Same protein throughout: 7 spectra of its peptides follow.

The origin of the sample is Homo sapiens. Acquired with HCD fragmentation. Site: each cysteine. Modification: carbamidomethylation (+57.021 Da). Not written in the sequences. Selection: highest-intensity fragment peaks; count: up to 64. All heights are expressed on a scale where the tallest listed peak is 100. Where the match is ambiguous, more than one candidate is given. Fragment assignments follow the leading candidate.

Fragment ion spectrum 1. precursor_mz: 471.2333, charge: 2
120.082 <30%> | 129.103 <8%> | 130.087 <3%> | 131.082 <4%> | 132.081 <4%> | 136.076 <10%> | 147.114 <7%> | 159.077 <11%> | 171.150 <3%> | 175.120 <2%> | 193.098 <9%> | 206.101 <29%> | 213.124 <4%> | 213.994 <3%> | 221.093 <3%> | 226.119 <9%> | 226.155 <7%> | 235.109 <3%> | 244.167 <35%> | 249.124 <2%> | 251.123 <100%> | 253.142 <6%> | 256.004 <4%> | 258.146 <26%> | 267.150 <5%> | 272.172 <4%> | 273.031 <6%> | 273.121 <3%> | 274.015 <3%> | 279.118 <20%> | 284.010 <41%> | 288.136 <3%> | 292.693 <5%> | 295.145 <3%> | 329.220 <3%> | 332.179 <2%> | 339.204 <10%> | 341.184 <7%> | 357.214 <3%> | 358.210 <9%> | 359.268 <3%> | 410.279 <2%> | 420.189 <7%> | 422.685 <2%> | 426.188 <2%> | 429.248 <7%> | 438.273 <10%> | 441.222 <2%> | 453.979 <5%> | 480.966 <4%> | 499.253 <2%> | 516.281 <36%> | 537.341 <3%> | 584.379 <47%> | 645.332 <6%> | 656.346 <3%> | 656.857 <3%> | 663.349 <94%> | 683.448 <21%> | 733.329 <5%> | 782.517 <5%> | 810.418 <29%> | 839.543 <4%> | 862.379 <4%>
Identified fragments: 251.123 a2, 663.349 y6, 516.281 y5, 244.167 y2, 120.082 imm F, 810.418 y7, 279.118 b2, 159.077 int SA, 358.210 y3, 129.103 y1-H2O, 226.155 y2-H2O, 341.184 y3-NH3, 147.114 y1, 420.189 int FSAN, 429.248 y4, 267.150 int FF-CO, 131.082 int SA-CO, 235.109 int FS, 273.121 int SAN, 295.145 int FF, 130.087 y1-NH3, 332.179 y6++, 426.188 b3, 499.253 y5-NH3
Top hit: MFFSANPK [firm]

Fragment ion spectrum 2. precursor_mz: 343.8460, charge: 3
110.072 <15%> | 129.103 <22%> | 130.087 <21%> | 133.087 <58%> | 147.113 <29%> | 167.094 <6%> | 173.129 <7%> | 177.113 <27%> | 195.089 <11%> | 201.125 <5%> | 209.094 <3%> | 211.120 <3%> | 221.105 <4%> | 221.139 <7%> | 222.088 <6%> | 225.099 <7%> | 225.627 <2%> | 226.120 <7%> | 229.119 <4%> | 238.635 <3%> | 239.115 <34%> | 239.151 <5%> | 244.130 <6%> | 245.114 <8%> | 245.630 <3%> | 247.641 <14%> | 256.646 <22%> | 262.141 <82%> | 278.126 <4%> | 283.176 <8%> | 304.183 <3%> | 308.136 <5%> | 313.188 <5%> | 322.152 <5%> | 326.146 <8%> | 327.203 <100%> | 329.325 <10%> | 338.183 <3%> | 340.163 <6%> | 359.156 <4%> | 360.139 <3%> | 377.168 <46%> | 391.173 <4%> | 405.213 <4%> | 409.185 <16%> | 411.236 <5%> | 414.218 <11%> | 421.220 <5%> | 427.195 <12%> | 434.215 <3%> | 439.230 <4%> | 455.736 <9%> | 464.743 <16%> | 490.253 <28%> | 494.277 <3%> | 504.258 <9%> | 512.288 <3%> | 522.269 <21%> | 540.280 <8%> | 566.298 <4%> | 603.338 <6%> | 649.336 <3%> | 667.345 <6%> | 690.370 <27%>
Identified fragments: 262.141 y2, 377.168 y3, 239.115 int TH, 147.113 y1, 490.253 y4, 690.370 y6, 129.103 y1-H2O, 130.087 y1-NH3, 522.269 b5-H2O, 409.185 b4-H2O, 464.743 y8++, 110.072 imm H, 427.195 b4, 414.218 y7++, 455.736 y8-H2O++, 245.114 y2-NH3, 326.146 int THS, 540.280 b5, 173.129 int SL-CO, 225.099 int HS, 340.163 b3, 244.130 y2-H2O, 603.338 y5, 201.125 int SL, 308.136 int THS-H2O, 322.152 b3-H2O, 229.119 int LD, 439.230 int THSL, 359.156 y3-H2O, 221.105 int TH-H2O, 405.213 y7-H2O++, 211.120 int TH-CO, 360.139 y3-NH3, 245.630 y4++, 338.183 int HSL, 512.288 a5
Top hit: TTHSLLDDK [firm]

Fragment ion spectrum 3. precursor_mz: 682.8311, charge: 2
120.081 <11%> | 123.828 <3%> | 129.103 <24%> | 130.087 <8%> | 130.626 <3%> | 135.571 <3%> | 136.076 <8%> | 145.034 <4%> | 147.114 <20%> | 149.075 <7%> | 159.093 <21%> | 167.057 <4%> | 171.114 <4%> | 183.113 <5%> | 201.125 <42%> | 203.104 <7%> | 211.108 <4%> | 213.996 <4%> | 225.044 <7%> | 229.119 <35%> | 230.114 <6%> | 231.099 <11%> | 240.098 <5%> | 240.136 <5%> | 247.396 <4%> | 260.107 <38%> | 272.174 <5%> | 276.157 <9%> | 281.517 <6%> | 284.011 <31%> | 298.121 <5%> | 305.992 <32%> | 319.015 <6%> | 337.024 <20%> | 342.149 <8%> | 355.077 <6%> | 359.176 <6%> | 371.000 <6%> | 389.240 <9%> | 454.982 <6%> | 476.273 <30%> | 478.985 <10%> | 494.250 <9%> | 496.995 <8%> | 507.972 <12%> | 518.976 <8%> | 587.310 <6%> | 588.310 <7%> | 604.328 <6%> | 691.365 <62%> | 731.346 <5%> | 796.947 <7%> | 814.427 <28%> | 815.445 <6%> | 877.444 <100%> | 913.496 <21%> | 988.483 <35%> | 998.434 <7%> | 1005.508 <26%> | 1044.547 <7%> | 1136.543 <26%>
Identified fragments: 877.444 y7, 691.365 y6, 201.125 a2, 260.107 int MQ, 229.119 b2, 988.483 y8-NH3, 476.273 y4, 1005.508 y8, 1136.543 y9, 129.103 y1-H2O, 159.093 imm W, 147.114 y1, 389.240 y3, 494.250 y8-H2O++, 276.157 y2, 130.087 y1-NH3, 342.149 b3-H2O, 604.328 y5, 359.176 int VMQ, 587.310 y5-NH3, 211.108 b2-H2O
Top hit: EVMQWSQSLEK [firm]

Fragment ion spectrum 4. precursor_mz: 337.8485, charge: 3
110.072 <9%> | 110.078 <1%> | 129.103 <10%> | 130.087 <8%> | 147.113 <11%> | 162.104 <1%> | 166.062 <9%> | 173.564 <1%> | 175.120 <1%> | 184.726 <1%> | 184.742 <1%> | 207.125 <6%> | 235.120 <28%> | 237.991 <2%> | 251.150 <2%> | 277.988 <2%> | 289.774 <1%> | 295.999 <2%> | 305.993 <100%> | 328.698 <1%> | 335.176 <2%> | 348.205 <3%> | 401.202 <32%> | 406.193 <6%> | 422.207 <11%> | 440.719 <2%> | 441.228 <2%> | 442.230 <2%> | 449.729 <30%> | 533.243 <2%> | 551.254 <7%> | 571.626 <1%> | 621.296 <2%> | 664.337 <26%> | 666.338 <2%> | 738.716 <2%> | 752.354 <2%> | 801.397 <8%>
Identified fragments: 401.202 y7++, 449.729 y8++, 235.120 int PH, 664.337 y6, 422.207 y4, 147.113 y1, 129.103 y1-H2O, 110.072 imm H, 130.087 y1-NH3, 801.397 y7, 551.254 y5, 207.125 int PH-CO, 348.205 b3, 251.150 int HL, 533.243 y5-H2O, 335.176 y3, 440.719 y8-H2O++
Top hit: IPHLESGMK [firm]

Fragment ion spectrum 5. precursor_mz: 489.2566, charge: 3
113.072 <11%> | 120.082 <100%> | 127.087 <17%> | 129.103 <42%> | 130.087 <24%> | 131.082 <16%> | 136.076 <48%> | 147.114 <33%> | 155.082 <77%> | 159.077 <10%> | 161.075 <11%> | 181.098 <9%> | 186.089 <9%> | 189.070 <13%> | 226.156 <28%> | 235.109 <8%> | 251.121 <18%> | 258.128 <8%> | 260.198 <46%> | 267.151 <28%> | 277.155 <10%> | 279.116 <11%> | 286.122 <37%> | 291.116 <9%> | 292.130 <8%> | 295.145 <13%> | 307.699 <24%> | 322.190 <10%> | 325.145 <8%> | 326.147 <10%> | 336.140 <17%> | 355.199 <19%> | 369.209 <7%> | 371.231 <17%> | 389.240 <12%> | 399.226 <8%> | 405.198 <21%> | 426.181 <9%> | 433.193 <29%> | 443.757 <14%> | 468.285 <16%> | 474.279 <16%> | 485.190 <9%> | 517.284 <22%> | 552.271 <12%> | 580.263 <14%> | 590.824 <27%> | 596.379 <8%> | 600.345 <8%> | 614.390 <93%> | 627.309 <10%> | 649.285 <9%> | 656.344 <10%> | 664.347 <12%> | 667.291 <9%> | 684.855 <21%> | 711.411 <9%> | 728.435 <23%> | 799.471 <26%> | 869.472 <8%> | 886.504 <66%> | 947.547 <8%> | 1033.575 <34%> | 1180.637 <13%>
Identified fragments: 120.082 imm F, 614.390 y5, 155.082 b2, 886.504 y8, 260.198 y2, 129.103 y1-H2O, 286.122 b3, 1033.575 y9, 147.114 y1, 433.193 b4, 226.156 int PK, 267.151 int FF-CO, 590.824 y10++, 799.471 y7, 130.087 y1-NH3, 307.699 y5++, 728.435 y6, 684.855 y12++, 405.198 a4, 355.199 int PKE, 251.121 int MF-CO, 336.140 int GMF, 371.231 y3-H2O, 127.087 a2, 468.285 int PKEL, 131.082 int SA-CO, 580.263 b5, 443.757 y8++, 295.145 int FF, 1180.637 y10, 189.070 int GM, 389.240 y3, 552.271 a5, 161.075 int GM-CO, 279.116 int MF, 159.077 int SA, 656.344 y11++, 649.285 b6-H2O, 711.411 y6-NH3, 186.089 int AN, 667.291 b6, 596.379 y5-H2O, 258.128 a3, 869.472 y8-NH3, 235.109 int FS
Top hit: PGMFFSANPKELK [firm]

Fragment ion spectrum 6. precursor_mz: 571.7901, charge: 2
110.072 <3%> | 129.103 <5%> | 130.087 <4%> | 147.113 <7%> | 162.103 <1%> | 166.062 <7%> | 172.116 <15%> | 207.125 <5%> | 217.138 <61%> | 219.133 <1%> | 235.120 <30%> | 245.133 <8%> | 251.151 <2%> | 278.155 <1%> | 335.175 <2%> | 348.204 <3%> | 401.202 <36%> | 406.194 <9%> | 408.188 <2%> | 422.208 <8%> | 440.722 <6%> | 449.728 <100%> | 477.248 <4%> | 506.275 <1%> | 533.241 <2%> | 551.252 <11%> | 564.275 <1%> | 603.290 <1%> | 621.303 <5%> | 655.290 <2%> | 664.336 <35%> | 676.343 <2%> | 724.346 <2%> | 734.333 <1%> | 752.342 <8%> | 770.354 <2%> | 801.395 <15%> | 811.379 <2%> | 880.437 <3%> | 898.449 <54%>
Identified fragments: 449.728 y8++, 217.138 a2, 898.449 y8, 401.202 y7++, 664.336 y6, 235.120 int PH, 801.395 y7, 551.252 y5, 422.208 y4, 245.133 b2, 147.113 y1, 440.722 y8-H2O++, 129.103 y1-H2O, 621.303 int PHLESG, 207.125 int PH-CO, 477.248 int PHLE, 130.087 y1-NH3, 880.437 y8-H2O, 110.072 imm H, 348.204 int IPH, 533.241 y5-H2O, 251.151 int HL, 335.175 y3, 278.155 y2, 506.275 y9++
Top hit: MIPHLESGMK [firm]

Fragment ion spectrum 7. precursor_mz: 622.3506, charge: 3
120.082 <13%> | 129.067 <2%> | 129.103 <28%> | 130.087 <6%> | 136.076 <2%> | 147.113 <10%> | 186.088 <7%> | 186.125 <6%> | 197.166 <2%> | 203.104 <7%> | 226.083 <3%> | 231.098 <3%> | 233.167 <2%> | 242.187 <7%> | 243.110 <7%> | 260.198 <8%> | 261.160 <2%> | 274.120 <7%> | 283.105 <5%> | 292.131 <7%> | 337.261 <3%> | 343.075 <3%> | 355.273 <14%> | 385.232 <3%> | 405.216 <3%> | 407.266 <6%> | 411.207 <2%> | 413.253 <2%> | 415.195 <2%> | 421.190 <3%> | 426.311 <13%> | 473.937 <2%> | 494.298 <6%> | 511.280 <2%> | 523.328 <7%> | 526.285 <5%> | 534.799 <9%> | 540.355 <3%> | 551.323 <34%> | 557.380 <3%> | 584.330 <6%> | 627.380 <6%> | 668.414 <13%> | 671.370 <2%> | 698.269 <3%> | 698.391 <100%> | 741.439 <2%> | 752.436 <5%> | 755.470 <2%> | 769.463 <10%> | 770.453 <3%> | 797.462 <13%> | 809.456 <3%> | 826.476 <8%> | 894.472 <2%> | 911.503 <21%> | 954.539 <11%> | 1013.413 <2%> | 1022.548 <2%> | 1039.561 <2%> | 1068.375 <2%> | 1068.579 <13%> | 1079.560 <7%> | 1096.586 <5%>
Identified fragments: 698.391 y6, 551.323 y5, 129.103 y1-H2O, 911.503 y8, 355.273 b3, 426.311 b4, 797.462 y7, 668.414 b6, 1068.579 b10, 120.082 imm F, 954.539 b9, 147.113 y1, 769.463 b7, 534.799 b10++, 826.476 b8, 260.198 y2, 523.328 b5-NH3, 274.120 int FGS-H2O, 292.131 int FGS, 1079.560 y10-NH3, 243.110 int NQ, 242.187 b2, 186.088 int AN, 584.330 b11++, 407.266 y3, 130.087 y1-NH3, 494.298 y4, 752.436 b7-NH3, 526.285 b10-NH3++, 1096.586 y10, 540.355 b5, 405.216 int GSFL, 337.261 b3-H2O, 385.232 b7++, 809.456 b8-NH3, 1039.561 y9, 261.160 int FL, 233.167 int FL-CO, 511.280 y9-H2O++, 1022.548 y9-NH3, 894.472 y8-NH3, 415.195 int ANQT
Top hit: KLLANQTGQNVFGSFLK [firm]

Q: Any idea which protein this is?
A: Regulator of G-protein signaling 1 (RGS1, Q08116).

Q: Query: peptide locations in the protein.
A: PGMFFSANPKELK (15-27), MFFSANPK (17-24), TTHSLLDDK (29-37), MIPHLESGMK (57-66), IPHLESGMK (58-66), EVMQWSQSLEK (78-88), KLLANQTGQNVFGSFLK (88-104).

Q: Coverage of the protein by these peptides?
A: Coverage by residue: 59 of 209 (28%).